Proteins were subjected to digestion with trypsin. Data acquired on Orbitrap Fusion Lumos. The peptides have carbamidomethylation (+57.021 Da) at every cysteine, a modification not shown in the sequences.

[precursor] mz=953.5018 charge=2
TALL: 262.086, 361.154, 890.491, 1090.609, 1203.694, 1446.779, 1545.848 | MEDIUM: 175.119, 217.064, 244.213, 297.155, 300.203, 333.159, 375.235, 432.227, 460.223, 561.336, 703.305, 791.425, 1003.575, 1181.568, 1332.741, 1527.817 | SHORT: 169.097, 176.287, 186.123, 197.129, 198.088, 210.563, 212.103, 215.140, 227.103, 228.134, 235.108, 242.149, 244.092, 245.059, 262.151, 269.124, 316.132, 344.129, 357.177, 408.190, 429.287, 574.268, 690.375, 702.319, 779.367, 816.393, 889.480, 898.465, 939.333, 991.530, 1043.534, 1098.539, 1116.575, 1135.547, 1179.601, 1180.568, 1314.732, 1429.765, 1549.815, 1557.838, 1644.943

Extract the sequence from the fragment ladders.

Precursor m/z 953.5018, charge 2+, neutral mass 1904.989 Da.

Stepping through the y ions from the C-terminus, beginning from water plus a proton (19.018):
y1 175.119: +156.101 = R
y2 262.151: +87.032 = S
y3 375.235: +113.084 = L/I
y5 561.336: +186.101 = a gap that may be S + V (this step gives no order)
y6 690.375: +129.039 = E
y7 791.425: +101.050 = T
y8 890.491: +99.066 = V
y9 1003.575: +113.084 = L/I
y10 1090.609: +87.034 = S
y11 1203.694: +113.085 = L/I
y12 1332.741: +129.047 = E
y13 1446.779: +114.038 = N
y14 1545.848: +99.069 = V
Beyond the last y ion, up to the whole peptide (MH+): 360.15 = a stretch that the mass alone does not identify

b-ion series, N-terminus onward, starting at 1.007 (a proton):
b2 262.086: +261.079 = a gap that may be C(+57.02) + T, or M(+15.99) + N (this step gives no order)
b3 361.154: +99.068 = V
b4 460.223: +99.069 = V
b5 574.268: +114.045 = N
b6 703.305: +129.037 = E
b7 816.393: +113.088 = L/I

These steps get as far as {261.079}VVNELSLVTE{186.101}LSR, leaving the gaps open. L is written for L/I.

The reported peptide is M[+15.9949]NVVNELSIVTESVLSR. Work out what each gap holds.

261.079 Da is M[+15.9949]N, whose residues add up to 261.078.
186.101 Da is SV, whose residues add up to 186.100.
The peptide's calculated mass is 1904.988 Da.

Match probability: 0.99
Peak assignments: 175.119 = y1 | 198.088 = b2-CH4SO | 244.092 = int(NE) | 245.059 = b2-NH3 | 262.086 = b2 | 262.151 = y2 | 297.155 = b3-CH4SO | 333.159 = a3 | 344.129 = b3-NH3 | 357.177 = int(NEL) | 361.154 = b3 | 375.235 = y3 | 432.227 = a4 | 460.223 = b4 | 561.336 = y5 | 574.268 = b5 | 690.375 = y6 | 703.305 = b6 | 791.425 = y7 | 816.393 = b7 | 890.491 = y8 | 1003.575 = y9 | 1090.609 = y10 | 1203.694 = y11 | 1314.732 = y12-H2O | 1332.741 = y12 | 1429.765 = y13-NH3 | 1446.779 = y13 | 1545.848 = y14